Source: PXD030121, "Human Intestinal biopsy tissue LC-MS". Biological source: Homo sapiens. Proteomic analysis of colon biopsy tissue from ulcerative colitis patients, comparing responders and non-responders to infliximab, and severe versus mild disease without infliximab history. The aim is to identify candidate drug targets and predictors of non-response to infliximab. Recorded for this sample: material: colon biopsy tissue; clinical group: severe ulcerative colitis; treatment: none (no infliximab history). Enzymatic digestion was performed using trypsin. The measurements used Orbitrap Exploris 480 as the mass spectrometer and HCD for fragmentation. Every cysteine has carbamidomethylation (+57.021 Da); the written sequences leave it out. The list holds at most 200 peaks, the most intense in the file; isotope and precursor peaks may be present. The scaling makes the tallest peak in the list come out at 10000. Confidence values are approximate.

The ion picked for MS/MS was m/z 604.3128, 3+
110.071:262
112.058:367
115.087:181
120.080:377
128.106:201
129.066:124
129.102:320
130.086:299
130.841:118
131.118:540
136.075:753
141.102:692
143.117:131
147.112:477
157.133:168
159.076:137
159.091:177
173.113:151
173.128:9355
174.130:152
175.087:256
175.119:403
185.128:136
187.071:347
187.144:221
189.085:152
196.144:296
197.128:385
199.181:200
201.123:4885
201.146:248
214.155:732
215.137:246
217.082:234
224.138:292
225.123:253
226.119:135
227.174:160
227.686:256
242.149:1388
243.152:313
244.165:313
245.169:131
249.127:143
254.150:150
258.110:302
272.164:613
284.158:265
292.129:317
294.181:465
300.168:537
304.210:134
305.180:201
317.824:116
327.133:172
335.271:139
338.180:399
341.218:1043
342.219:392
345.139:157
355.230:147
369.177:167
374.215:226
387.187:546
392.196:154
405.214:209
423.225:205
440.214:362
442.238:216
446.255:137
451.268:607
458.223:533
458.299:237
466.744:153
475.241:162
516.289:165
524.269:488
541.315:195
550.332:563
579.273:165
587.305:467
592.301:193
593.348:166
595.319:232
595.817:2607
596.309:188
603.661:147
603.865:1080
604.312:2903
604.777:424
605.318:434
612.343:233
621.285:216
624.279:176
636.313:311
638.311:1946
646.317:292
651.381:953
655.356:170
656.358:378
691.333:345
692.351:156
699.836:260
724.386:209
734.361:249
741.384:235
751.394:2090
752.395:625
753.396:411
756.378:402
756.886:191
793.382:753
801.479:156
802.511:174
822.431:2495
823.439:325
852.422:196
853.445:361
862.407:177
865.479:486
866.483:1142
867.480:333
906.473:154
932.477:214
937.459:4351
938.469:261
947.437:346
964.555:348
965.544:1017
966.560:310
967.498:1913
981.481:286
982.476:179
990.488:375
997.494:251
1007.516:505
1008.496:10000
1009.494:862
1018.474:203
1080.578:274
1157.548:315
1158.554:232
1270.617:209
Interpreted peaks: y1 +K (147.112); y3 +SA (305.180); y4 +H (442.238); y6 +AV (612.343); y7 +E (741.384); y10 +GAQ (997.494); y11^2+ +C (579.273); y13^2+ +QL (699.836); y14^2+ +L (756.378); b2 +IW (300.168); b4 +LQ (541.315); b11 (1270.617); y1-H2O (129.102); y1-NH3 (130.086); y2-NH3 (201.123); y6-NH3 (595.319); y8-NH3 (852.422); y13-NH3^2+ (691.333); b7-H2O (853.445); p^3+ (604.312); H immonium (110.071); W immonium (159.091); y14^2+ isotope (756.886)
Assignment: IWLQLCGAQEAVHSAK (prob. 90%)
Modified residues: only the fixed ones | Calculated monoisotopic mass: 1809.9196 Da | Explained intensity: 16% | Cleavages seen: 11 of 15 | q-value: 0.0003 | From protein: NEDD4-binding protein 1 (N4BP1, O75113) | Position in protein: 51-66 | Organism: Homo sapiens | Residues the ladder does not order: I1-W2, G7-Q9, S14-A15